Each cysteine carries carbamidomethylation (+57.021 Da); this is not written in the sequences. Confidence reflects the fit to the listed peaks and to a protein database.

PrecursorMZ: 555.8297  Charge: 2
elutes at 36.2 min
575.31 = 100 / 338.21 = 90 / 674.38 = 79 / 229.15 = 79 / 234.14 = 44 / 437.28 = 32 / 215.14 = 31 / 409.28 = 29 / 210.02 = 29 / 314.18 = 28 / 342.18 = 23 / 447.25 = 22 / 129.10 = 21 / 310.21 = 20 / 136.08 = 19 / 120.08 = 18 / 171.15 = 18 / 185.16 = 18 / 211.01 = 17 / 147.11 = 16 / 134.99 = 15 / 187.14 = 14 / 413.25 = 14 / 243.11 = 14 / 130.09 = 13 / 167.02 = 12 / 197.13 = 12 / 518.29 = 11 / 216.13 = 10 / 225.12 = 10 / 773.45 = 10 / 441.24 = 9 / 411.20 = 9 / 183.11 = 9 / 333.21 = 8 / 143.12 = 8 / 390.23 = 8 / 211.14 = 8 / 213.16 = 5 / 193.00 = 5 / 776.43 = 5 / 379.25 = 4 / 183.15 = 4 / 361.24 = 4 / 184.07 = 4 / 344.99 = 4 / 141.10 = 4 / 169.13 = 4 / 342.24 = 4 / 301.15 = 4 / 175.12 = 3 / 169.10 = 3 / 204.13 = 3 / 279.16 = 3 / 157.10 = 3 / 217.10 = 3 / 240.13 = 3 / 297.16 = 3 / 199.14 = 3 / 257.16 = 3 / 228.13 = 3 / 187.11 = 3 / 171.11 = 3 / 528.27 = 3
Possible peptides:
* [-17.0265]-QLLVVGAGGVSK	99%
Modifications: cyclisation to pyroglutamate on the N-terminus; Chemical formula: C50H87N13O15; Matched intensity: 60%; Bond coverage: 10 of 11; From protein: Carnosine synthase 1 (CARNS1, A5YM72); Location: 395-406; Order taken from the database: Q1-L2
Ion assignments:
575.31 = 100 [y7] / 338.21 = 90 [b3] / 674.38 = 79 [y8] / 229.15 = 79 [?] / 234.14 = 44 [y2] / 437.28 = 32 [b4] / 215.14 = 31 [?] / 409.28 = 29 [a4] / 210.02 = 29 [?] / 314.18 = 28 [?] / 342.18 = 23 [?] / 447.25 = 22 [y5] / 129.10 = 21 [y1-H2O] / 310.21 = 20 [a3] / 136.08 = 19 [?] / 120.08 = 18 [?] / 171.15 = 18 [int. VV-CO] / 185.16 = 18 [int. LV-CO] / 211.01 = 17 [?] / 147.11 = 16 [y1] / 134.99 = 15 [?] / 187.14 = 14 [?] / 413.25 = 14 [?] / 243.11 = 14 [int. GAGG] / 130.09 = 13 [y1-NH3] / 167.02 = 12 [?] / 197.13 = 12 [a2] / 518.29 = 11 [y6] / 216.13 = 10 [y2-H2O] / 225.12 = 10 [b2] / 773.45 = 10 [y9] / 441.24 = 9 [?] / 411.20 = 9 [?] / 183.11 = 9 [?] / 333.21 = 8 [y3] / 143.12 = 8 [?] / 390.23 = 8 [y4] / 211.14 = 8 [?] / 213.16 = 5 [int. LV] / 193.00 = 5 [?] / 776.43 = 5 [?] / 379.25 = 4 [?] / 183.15 = 4 [?] / 361.24 = 4 [?] / 184.07 = 4 [?] / 344.99 = 4 [?] / 141.10 = 4 [?] / 169.13 = 4 [?] / 342.24 = 4 [?] / 301.15 = 4 [int. GGVS] / 175.12 = 3 [?] / 169.10 = 3 [int. VS-H2O] / 204.13 = 3 [?] / 279.16 = 3 [y7-H2O^2+] / 157.10 = 3 [int. VG] / 217.10 = 3 [?] / 240.13 = 3 [?] / 297.16 = 3 [?] / 199.14 = 3 [int. VV] / 257.16 = 3 [?] / 228.13 = 3 [int. VGA] / 187.11 = 3 [int. VS] / 171.11 = 3 [?] / 528.27 = 3 [?]

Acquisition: Source species: Homo sapiens. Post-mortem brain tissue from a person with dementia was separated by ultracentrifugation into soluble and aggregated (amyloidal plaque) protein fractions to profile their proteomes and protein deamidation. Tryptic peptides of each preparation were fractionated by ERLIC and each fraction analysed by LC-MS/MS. The sample: run type: fraction series; material: post-mortem brain tissue; clinical group: dementia; fraction: ERLIC fraction 05. Protease used: trypsin. Spectra were acquired by HCD fragmentation.